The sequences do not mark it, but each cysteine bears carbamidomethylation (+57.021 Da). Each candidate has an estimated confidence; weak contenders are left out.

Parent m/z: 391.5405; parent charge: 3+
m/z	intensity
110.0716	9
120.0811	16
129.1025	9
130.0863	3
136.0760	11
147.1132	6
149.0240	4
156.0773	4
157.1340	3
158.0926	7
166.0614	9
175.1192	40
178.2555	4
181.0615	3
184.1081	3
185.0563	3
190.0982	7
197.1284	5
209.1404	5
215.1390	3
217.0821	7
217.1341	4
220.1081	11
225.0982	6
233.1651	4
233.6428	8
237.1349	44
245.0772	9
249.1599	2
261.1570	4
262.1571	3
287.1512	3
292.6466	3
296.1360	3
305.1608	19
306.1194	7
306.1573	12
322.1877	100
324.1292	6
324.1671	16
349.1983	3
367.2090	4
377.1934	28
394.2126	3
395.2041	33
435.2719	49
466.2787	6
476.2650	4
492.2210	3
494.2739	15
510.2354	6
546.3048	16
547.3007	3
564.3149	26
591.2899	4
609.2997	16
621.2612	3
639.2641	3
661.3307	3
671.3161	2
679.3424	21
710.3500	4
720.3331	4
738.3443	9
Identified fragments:
110.0716 immonium H
120.0811 immonium F
158.0926 y1-NH3
175.1192 y1
209.1404 a2
217.0821 internal DE-CO
225.0982 internal HS
237.1349 b2
245.0772 internal DE
296.1360 internal HSA
305.1608 y2-NH3
306.1573 b3-H2O
322.1877 y2
324.1671 b3
367.2090 a4
377.1934 b4-H2O
395.2041 b4
435.2719 y3
466.2787 a5
476.2650 b5-H2O
494.2739 b5
546.3048 y4-H2O
564.3149 y4
591.2899 b6-H2O
609.2997 b6
661.3307 y5-H2O
679.3424 y5
710.3500 a7
720.3331 b7-H2O
738.3443 b7
Peptide: VHSAVDEIFR
Certainty: near certain, 99%
Calculated mass: 1171.5986 Da
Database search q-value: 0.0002
Measured neutral mass: 1171.600 Da

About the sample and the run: The sample derives from Moorella thermoacetica ATCC 39073. The sample: strain: ATCC 39073. Proteins were subjected to digestion with trypsin. Acquisition details: instrument Orbitrap Fusion Lumos, fragmentation HCD.